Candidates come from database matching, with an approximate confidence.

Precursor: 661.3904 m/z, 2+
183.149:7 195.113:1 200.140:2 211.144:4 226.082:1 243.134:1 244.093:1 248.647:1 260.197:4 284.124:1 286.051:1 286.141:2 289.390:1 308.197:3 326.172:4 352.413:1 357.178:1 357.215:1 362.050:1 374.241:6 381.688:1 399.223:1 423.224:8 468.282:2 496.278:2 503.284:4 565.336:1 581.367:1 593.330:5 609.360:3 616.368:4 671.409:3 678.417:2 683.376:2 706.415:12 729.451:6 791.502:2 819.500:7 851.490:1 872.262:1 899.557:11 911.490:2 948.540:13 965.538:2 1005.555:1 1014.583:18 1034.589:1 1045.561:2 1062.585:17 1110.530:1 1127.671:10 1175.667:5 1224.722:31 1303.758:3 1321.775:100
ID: PPLDGLLLENIK (0.99)
PTMs: none
Chemical formula: C61H104N14O18
Theoretical neutral mass: 1320.7653 Da
Explained intensity: 91%
Bonds covered: 10 of 11
From protein: ATP-dependent RNA helicase DED1 (DED1, P06634)
Stretches of unproven order: G5-L6
Ions assigned: 183.15 (int PL-CO) | 195.11 (b2+) | 211.14 (int PL) | 226.08 (int EN-H2O) | 243.13 (int LE) | 244.09 (int EN) | 260.20 (y2+) | 286.14 (int LDG) | 308.20 (b3+) | 326.17 (int PLD) | 357.18 (int LEN) | 357.22 (y3-NH3+) | 374.24 (y3+) | 399.22 (int LDGL) | 423.22 (b4+) | 496.28 (int PLDGL) | 503.28 (y4+) | 565.34 (a6+) | 593.33 (b6+) | 609.36 (int PLDGLL) | 616.37 (y5+) | 678.42 (a7+) | 706.42 (b7+) | 729.45 (y6+) | 791.50 (a8+) | 819.50 (b8+) | 899.56 (y8+) | 948.54 (b9+) | 1014.58 (y9+) | 1034.59 (a10+) | 1045.56 (b10-NH3+) | 1062.59 (b10+) | 1127.67 (y10+) | 1175.67 (b11+) | 1224.72 (y11+) | 1321.78 (precursor+)

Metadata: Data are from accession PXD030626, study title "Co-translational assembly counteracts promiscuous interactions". organism=Saccharomyces cerevisiae. Enzyme used for proteolysis: trypsin. Recorded on Orbitrap Fusion Lumos. These are deconvoluted peaks, so an ion of higher charge, the precursor included, can appear at its 1+ m/z.